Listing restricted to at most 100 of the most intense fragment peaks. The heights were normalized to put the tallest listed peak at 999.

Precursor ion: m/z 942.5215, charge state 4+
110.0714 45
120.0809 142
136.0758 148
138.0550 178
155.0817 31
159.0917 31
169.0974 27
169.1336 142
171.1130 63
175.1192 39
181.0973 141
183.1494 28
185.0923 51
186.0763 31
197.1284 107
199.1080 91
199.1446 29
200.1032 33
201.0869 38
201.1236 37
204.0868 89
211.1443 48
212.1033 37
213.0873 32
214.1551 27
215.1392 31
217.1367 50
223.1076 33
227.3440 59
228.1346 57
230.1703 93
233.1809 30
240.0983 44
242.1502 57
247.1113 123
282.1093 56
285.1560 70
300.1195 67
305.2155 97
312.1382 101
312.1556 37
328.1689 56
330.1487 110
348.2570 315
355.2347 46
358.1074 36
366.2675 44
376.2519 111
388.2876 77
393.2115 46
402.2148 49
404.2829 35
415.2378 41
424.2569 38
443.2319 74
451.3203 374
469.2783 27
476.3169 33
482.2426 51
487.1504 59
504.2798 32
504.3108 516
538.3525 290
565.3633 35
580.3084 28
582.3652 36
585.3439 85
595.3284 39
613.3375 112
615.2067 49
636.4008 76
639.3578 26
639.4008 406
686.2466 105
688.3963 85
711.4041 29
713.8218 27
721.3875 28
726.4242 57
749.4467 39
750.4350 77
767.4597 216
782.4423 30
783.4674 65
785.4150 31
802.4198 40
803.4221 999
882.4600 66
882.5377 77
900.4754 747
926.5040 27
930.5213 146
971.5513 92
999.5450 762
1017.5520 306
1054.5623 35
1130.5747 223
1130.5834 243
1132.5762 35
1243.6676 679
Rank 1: [+304.2071]-AQPSDPVMLPTMIGLLAEAGVQLLSYQTSK[+304.2071] (highly likely, 90%)
PTMs: a TMTpro tag on the N-terminus and a TMTpro tag on K30 | Molecular formula: C156[13C]14H282N36[15N]4O50S2 | Theoretical neutral mass: 3766.0546 Da | Intensity explained: 75% | Cleavages seen: 14 of 29 | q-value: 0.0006 | Taxon: Rattus norvegicus
Assignments: {"136.0758": "Imm-Y", "169.1336": "int. PV-CO", "171.1130": "int. IG", "181.0973": "int. PT-H2O", "183.1494": "int. LP-CO", "185.0923": "int. PS", "197.1284": "int. PV", "199.1080": "int. PT", "201.0869": "int. AE", "201.1236": "int. LS", "211.1443": "int. LP", "213.0873": "int. DP", "214.1551": "int. QL-CO", "228.1346": "int. VQ", "242.1502": "int. QL", "282.1093": "int. PSD-H2O", "285.1560": "int. GVQ", "300.1195": "int. PSD", "305.2155": "whole tag", "312.1382": "int. PTM-H2O", "312.1556": "int. DPV", "328.1689": "int. PVM", "330.1487": "int. PTM", "348.2570": "a1", "355.2347": "int. QLL", "376.2519": "b1", "415.2378": "int. MIGL", "443.2319": "int. MLPT", "451.3203": "y1", "476.3169": "a2", "504.3108": "b2", "538.3525": "y2", "613.3375": "int. PTMIGL", "639.3578": "int. PVMLPT", "639.4008": "y3", "688.3963": "b4", "749.4467": "y4-H2O", "750.4350": "y4-NH3", "767.4597": "y4", "785.4150": "b5-H2O", "803.4221": "b5", "882.4600": "b6-H2O", "900.4754": "b6", "930.5213": "y5", "971.5513": "a7", "999.5450": "b7", "1017.5520": "y6", "1130.5834": "b8", "1243.6676": "b9"}

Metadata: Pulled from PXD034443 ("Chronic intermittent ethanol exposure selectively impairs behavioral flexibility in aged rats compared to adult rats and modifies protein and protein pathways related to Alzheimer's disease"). The sample material stems from Rattus norvegicus. Proteins were proteolysed with trypsin. Run on Q Exactive HF.